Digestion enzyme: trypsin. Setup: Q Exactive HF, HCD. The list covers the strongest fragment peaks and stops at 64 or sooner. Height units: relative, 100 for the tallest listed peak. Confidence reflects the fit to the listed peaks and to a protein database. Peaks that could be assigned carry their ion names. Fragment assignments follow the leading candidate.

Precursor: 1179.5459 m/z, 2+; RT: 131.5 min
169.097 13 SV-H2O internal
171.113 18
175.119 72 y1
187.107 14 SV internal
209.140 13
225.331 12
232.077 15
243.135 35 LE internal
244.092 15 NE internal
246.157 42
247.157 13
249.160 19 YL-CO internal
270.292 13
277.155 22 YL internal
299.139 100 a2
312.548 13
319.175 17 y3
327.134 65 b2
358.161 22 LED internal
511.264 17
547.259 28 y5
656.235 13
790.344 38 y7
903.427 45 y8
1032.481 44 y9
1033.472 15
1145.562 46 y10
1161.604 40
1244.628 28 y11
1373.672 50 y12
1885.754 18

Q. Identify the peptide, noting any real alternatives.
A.
1. YYLEDDSVEVLEINENNSGR (confidence 99%)